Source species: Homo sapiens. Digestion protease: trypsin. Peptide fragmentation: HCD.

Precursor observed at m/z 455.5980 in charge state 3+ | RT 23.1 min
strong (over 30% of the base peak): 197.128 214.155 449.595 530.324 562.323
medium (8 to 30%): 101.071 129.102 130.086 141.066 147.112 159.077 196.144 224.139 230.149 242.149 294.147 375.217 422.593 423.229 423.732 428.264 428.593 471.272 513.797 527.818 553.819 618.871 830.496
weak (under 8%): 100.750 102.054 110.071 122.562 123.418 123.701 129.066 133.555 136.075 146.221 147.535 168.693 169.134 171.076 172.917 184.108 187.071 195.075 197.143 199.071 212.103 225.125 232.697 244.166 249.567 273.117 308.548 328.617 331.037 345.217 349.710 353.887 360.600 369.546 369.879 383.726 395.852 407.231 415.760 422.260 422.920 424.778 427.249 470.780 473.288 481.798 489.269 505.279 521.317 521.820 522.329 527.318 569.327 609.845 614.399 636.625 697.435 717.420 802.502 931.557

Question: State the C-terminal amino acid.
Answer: Lysine, K.

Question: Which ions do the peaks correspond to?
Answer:
ion	m/z
y1	147.112
y2	294.147
y3	407.231
y8^2+	513.797
y9^2+	562.323
y9^3+	375.217
y10^2+	618.871
b2	242.149
b10^2+	609.845
y1-H2O	129.102
y1-NH3	130.086
y2-CH4SO	230.149
y8-CH4SO^2+	481.798
y8-NH3^2+	505.279
y9-CH4SO^2+	530.324
b2-H2O	224.139
b2-NH3	225.125
b8-H2O^2+	470.780
b8-NH3^2+	471.272
b9-H2O^2+	527.318
b9-NH3^2+	527.818
a1	101.071
a2	214.155
parent-H2O^3+	449.595
int(PN-CO)	184.108
int(PN)	212.103
immonium H	110.071

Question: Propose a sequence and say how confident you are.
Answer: QLPNHRVLIM[Oxidation]K, near certain, 99%